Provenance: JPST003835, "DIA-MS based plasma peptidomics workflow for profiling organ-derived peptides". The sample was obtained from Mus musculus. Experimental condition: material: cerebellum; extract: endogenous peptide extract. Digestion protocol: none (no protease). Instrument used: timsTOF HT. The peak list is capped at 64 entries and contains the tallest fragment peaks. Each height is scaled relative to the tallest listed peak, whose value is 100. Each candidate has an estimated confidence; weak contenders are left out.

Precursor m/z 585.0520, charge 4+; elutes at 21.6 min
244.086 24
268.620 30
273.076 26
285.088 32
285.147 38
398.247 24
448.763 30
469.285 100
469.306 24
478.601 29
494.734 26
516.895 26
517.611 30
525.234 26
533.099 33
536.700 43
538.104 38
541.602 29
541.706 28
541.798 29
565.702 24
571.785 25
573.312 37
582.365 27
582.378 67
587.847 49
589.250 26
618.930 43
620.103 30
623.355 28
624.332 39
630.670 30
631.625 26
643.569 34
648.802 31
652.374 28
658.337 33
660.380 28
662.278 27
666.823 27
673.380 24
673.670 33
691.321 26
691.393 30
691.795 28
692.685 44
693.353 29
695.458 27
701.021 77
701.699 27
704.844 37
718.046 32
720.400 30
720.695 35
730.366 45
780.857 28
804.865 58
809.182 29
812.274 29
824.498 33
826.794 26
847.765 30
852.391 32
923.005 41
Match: QRIALLEEENSRPHTNETSL, strong
Formula: C97H161N31O36
Monoisotopic mass: 2336.1721 Da
Backbone bonds with an ion: 6 of 19
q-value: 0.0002
From protein: Mutated in colorectal cancers (Mcc, E9PWI3)
Protein positions: 984-1003
Species: Mus musculus
Observed mass: 2336.179 Da
Order not shown by the fragments: Q1-I3, N10-L20
Assignments: 398.247 = b3 | 469.285 = b4 | 582.378 = b5 | 695.458 = b6 | 824.498 = b7 | 541.798 = b9 2+